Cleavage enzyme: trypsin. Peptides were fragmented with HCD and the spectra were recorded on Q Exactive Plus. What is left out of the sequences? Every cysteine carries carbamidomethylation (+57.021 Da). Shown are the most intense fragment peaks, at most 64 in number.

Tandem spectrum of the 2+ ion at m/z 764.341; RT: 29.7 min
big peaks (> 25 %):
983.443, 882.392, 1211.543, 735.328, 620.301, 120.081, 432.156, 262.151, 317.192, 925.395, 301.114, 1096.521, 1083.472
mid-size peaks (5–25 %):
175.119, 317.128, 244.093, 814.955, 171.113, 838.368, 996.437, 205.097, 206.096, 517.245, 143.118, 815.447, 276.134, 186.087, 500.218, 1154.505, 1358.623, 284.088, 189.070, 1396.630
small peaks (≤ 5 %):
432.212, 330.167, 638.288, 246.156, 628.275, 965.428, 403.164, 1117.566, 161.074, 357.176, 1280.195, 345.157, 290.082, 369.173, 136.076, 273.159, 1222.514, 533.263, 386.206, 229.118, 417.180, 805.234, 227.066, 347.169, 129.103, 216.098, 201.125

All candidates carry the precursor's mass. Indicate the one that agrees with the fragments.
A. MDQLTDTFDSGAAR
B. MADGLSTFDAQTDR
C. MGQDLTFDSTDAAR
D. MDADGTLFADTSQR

C fits best.

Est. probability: 0.99
Fragment ions: 120.081 = imm. F; 161.074 = a2; 175.119 = y1; 186.087 = internal GQ; 189.070 = b2; 201.125 = internal DL-CO; 216.098 = internal QD-CO; 229.118 = internal DL; 244.093 = internal QD; 246.156 = y2; 301.114 = internal GQD; 317.128 = b3; 317.192 = y3; 330.167 = internal DLT; 357.176 = internal QDL; 432.156 = b4; 432.212 = y4; 533.263 = y5; 620.301 = y6; 628.275 = b6-H2O; 735.328 = y7; 882.392 = y8; 965.428 = y9-H2O; 983.443 = y9; 1096.521 = y10; 1211.543 = y11; 1396.630 = y13